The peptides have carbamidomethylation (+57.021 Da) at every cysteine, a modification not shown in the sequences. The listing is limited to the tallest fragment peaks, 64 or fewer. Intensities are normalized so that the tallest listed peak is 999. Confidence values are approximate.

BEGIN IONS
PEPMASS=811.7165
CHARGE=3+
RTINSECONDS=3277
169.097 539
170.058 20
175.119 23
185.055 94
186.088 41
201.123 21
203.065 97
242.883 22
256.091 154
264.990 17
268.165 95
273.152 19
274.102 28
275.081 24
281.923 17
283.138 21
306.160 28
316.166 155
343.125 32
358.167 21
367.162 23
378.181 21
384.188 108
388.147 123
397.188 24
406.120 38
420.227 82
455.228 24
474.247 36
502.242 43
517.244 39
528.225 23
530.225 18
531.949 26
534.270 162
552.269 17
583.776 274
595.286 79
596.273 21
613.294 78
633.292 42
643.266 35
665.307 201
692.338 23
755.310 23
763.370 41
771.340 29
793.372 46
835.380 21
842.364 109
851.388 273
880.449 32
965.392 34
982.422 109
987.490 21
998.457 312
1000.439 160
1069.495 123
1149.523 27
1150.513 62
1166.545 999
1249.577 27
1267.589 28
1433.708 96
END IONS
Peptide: DSANPSAQAGTPAVPAFWMNCLK [99%]
PTMs: only the fixed ones
Formula: C106H161N29O33S2
Monoisotopic mass: 2432.1253 Da
Matched intensity: 84%
Bond coverage: 13 of 22
From protein: Nucleosome assembly protein (Nap) protein (TGGT1_244110, S7UG11)
Measured neutral mass: 2432.128 Da
Peak identities: 169.10: PA internal, 185.06: b2-H2O, 186.09: AN internal, 203.07: b2, 256.09: b3-H2O, 268.17: PAV internal, 274.10: b3, 275.08: NC internal, 283.14: ANP internal, 316.17: PAF internal, 384.19: PSAQ internal, 388.15: b4, 406.12: MNC internal, 420.23: y3, 502.24: PAFW internal, 517.24: y4-NH3, 534.27: y4, 583.78: y9++, 643.27: b7, 665.31: y5, 842.36: b9, 851.39: y6, 982.42: b11-H2O, 998.46: y7, 1000.44: b11, 1069.50: y8, 1149.52: y9-NH3, 1150.51: b13-H2O, 1166.55: y9, 1249.58: b14-H2O, 1267.59: b14, 1433.71: y12

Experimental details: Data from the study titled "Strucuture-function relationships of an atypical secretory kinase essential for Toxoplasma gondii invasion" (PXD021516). Origin (species): Toxoplasma gondii GT1. RON4 immunoprecipitate run into SDS-PAGE gel, in-gel trypsin digestion, nanoLC (Easy nLC 1000, C18) on Q Exactive Plus Orbitrap. The enzyme used for digestion was trypsin. The instrument used was Q Exactive Plus.